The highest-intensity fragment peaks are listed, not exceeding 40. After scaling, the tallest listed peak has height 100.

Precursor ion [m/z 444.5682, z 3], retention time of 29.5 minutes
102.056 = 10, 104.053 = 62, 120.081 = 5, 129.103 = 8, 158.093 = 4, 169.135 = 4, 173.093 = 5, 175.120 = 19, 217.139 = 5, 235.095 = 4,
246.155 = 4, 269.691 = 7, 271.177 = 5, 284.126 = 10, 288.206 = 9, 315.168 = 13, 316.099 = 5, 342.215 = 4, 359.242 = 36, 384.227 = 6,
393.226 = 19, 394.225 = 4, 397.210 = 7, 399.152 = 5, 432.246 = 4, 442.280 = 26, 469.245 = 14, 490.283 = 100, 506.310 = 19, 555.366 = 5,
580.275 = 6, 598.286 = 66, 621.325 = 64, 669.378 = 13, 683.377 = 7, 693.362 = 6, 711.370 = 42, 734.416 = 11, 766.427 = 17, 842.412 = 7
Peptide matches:
  KADPGELMMALR (confidence 99%)
Error: +6.8 ppm | Intensity explained: 76% | Cleavages seen: 8 of 11 | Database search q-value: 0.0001 | Source protein: Quinone-modifying oxidoreductase subunit QmoC (SAMN02745219_03062, A0A1M6L5C9) | Location: 80-91 | Observed mass: 1330.683 Da
Identified fragments:
175.120,y1
288.206,y2
359.242,y3
490.283,y4
621.325,y5
734.416,y6
315.168,b3
469.245,b5
598.286,b6
711.370,b7
842.412,b8
158.093,y1-NH3
271.177,y2-NH3
342.215,y3-NH3
580.275,b6-H2O
693.362,b7-H2O
683.377,a7
284.126,internal-ADP
397.210,internal-PGEL
399.152,internal-DPGE
102.056,Imm-E
104.053,Imm-M
Likely interfering peptide: IKNLPPYLFAR, 3+, precursor 444.60. Ions: y2 246.155, y3 393.226, y4 506.310, y5 669.378, y6 766.427

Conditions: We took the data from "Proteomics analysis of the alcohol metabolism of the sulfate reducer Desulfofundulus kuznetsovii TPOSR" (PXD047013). Sample from Desulfofundulus sp. TPOSR. Conditions of this sample: strain: TPOSR (DSM 110707); genome: GCF_011393055.1; material: cells; treatment: lactate (20 mM) as electron donor; time: mid-exponential phase. The proteins underwent trypsin digestion. The mass spectrometer used was Orbitrap Exploris 480, with HCD as the fragmentation method.